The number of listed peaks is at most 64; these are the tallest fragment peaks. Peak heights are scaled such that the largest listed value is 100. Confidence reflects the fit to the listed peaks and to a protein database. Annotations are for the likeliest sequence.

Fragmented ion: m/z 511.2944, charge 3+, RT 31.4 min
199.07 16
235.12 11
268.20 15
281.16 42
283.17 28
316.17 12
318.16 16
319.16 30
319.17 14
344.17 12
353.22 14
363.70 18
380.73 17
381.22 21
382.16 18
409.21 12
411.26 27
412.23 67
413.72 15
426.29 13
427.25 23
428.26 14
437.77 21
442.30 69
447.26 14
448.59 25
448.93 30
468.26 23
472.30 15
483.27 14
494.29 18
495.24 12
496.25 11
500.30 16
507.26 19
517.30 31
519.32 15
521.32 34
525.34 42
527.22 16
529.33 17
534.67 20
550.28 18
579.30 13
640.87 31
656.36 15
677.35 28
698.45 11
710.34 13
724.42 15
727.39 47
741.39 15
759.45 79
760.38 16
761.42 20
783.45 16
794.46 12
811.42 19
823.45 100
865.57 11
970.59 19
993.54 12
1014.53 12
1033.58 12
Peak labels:
442.30,y4
363.70,y6^2+
823.45,y7
412.23,y7^2+
1033.58,y9
517.30,y9^2+
525.34,y5-CH4SO
759.45,y7-CH4SO
281.16,b3-H2O
411.26,int. ISPL
495.24,int. LPHM[Oxidation]
677.35,int. PHM[Oxidation]PVV
Proposed sequence: AVQISPLPHM[Oxidation]PVVK (confidence 90%)
Mods: oxidation on M10 | Molecular formula: C70H118N18O18S | Precursor mass error: +1.4 ppm | Intensity explained: 36% | Bonds covered: 4 of 13 | Measured neutral mass: 1530.861 Da | Residues whose order the peaks leave open: A1-S5, P6-L7, H9-M10, P11-K14

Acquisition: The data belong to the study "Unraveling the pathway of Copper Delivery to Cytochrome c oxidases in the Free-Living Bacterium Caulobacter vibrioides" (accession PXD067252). The sample derives from Caulobacter vibrioides NA1000. Sample details: strain: NA1000; material: whole cells. Protein cleavage by trypsin. Instrument of acquisition: timsTOF Pro.